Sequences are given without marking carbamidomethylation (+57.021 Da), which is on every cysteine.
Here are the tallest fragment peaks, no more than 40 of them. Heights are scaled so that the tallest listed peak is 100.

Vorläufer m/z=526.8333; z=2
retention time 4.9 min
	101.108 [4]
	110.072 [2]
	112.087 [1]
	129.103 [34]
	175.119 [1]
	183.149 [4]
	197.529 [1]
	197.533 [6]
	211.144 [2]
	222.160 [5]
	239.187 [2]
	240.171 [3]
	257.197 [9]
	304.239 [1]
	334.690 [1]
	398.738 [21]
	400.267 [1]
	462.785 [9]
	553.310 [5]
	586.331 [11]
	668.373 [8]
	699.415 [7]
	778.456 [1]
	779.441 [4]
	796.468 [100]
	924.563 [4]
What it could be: {"KKPLGERPK": "high, 99%"}
Calculated mass: 1051.6502 Da
Precursor mass error: +1.7 ppm
Intensity explained: 90%
Bonds covered: 5 of 8
Species: Homo sapiens
Order not fixed by the main ion series: G5-E6, R7-K9
Ion assignments: a1+ 101.108, imm(R-NH3) 112.087, y1-H2O+ 129.103, int(PL-CO) 183.149, int(PL) 211.144, b2-H2O+ 239.187, b2-NH3+ 240.171, b2+ 257.197, y7++ 398.738, y3+ 400.267, y8++ 462.785, int(PLGER) 553.310, y5+ 586.331, y6+ 699.415, y7-H2O+ 778.456, y7-NH3+ 779.441, y7+ 796.468, y8+ 924.563

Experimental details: This one is from Homo sapiens. Recorded for this sample: strain: HEK293; material: cells; fraction: 03. Proteins were cut into peptides with trypsin. Fragmentation used: HCD.